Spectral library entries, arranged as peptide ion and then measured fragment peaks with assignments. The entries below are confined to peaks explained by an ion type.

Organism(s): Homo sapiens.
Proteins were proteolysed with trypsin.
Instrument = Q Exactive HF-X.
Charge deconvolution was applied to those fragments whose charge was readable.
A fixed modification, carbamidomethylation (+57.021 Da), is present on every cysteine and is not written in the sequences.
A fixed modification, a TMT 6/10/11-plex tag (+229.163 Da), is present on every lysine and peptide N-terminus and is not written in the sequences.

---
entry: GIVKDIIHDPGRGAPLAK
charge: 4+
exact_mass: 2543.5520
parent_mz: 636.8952
mz_values: [1095.686,1449.888,230.171,971.631,1084.716,376.277,110.072,657.452,1197.800,1334.863,447.314,1078.663,471.314,1306.863,311.183,785.510,400.277]
intensity_values: [100,36,35,29,12,11,10,9,8,4,4,3,3,3,3,3,3]
ann: ["y9","b9","whole tag","b5","b6","y1","imm(H)","y4","b7","b8","y2","y9-NH3","y7++","a8","int PGR","y6","b2"]
How sure: 99%

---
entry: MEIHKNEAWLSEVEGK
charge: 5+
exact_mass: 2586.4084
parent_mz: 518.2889
mz_values: [376.277,230.171,1411.779,110.071,1340.742,433.298,562.341,159.092,102.055,1312.747,1097.654,1211.699,490.254]
intensity_values: [100,54,34,29,25,16,10,6,6,5,5,4,4]
ann: ["y1","whole tag","b8","imm(H)","b7","y2","y3","imm(W)","imm(E)","a7","b5","b6","b2"]
How sure: 99%

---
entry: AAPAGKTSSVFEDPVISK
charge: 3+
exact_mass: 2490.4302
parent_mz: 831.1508
mz_values: [230.171,1719.937,772.515,463.309,372.245,301.208,576.393,1229.727,376.277,344.250,1328.798,1300.803,1604.910,273.213,2120.208,120.081,1475.867,1142.696,887.544,1201.734,1816.991,954.615]
intensity_values: [100,72,71,38,37,36,24,23,22,21,17,15,14,13,13,10,10,9,8,8,7,6]
ann: ["whole tag","b13","y5","y2","b2","b1","y3","b9","y1","a2","b10","a10","b12","a1","y16","imm(F)","b11","b8","y6","a9","b14","b6"]
How sure: 99%

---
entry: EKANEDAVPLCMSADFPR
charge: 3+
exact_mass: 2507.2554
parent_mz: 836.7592
mz_values: [1145.625,1216.662,1193.549,419.242,230.171,1315.730,983.411,183.150,175.120,1287.735,255.146,272.173,1188.667,371.176,1030.597,1096.495,692.339,823.380,1002.602,901.555,211.145,1363.652,120.081,133.043,1128.601,716.473,402.215,787.510,688.478,605.307,873.559,331.219,158.093,759.516,292.080,1292.616,534.269,1199.641,112.087,274.124]
intensity_values: [100,47,27,24,17,17,9,9,9,9,7,7,6,6,6,5,5,4,4,4,4,3,3,2,2,2,2,2,2,1,1,1,1,1,1,1,1,1,1,1]
ann: ["b6","b7","y10","y3","whole tag","b8","y8","int PL-CO","y1","a8","y2-NH3","y2","a7","int PLC","b5","y9","y6","y7","a5","b4","int PL","y12","imm(F)","imm(C(cam))","b6-NH3","b2","y3-NH3","b3","a2","y5","a4","a1","y1-NH3","a3","int CM","y11","y4","b7-NH3","imm(R-NH3)","int LC"]
How sure: 99%